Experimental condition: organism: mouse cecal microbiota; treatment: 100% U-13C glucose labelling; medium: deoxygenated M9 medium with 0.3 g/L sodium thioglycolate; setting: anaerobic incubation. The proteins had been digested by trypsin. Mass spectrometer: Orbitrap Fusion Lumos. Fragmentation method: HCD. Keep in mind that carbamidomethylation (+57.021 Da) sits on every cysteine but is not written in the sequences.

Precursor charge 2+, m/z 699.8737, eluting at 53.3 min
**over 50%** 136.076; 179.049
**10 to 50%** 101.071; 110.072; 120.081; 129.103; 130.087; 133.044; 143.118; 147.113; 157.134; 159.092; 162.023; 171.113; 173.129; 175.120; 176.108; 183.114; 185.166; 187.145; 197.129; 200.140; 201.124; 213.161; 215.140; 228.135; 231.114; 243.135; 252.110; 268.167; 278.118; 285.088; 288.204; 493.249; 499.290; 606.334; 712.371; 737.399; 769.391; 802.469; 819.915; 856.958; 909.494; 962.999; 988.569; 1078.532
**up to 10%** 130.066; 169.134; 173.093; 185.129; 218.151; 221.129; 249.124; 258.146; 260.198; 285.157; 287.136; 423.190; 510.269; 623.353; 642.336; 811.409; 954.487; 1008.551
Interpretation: INNPALTGQVLVC - near certain, 99%
Molecular formula: C60H103N17O19S; Calculated mass: 1397.7337 Da; Error: -0.6 ppm; Matched intensity: 22%; Bond coverage: 6 of 12; Observed mass: 1397.733 Da
Fragment assignments:
  101.071 immonium Q
  133.044 immonium C(cam)
  179.049 y1
  200.140 a2
  228.135 b2
  278.118 y2
  285.157 int. GQV
  287.136 int. TGQ
  510.269 b5
  623.353 b6
  1008.551 b10